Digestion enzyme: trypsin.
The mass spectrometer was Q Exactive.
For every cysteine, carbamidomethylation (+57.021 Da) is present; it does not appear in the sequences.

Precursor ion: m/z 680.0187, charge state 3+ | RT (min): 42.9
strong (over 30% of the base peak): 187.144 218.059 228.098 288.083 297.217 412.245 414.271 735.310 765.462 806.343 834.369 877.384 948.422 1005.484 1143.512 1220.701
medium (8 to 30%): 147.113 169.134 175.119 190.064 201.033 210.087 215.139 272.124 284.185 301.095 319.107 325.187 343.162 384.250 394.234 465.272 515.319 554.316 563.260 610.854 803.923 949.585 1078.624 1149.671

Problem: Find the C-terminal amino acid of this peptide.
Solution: It is lysine (K).

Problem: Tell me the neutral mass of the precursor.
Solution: A neutral mass of 2037.034 Da follows from (m/z − 1.00728) × 3.

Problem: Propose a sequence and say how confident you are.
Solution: GCTLDDGVAAEAIHLTPAVK
How sure: 0.90

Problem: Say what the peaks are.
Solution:
y1+: 147.113
y4+: 414.271
y5+: 515.319
y7+: 765.462
y9+: 949.585
y10+: 1078.624
y11+: 1149.671
y12+: 1220.701
y12++: 610.854
y16++: 803.923
b2+: 218.059
b3+: 319.107
b3-H2O+: 301.095
a2+: 190.064
internal DGV: 272.124
internal DDG: 288.083
internal DGVA: 343.162

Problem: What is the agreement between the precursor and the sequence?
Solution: The computed m/z is 680.0140; the error is therefore +7.0 ppm.

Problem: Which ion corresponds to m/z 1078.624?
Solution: m/z 1078.624 represents y10+, namely the last 10 residues (EAIHLTPAVK), charge 1+.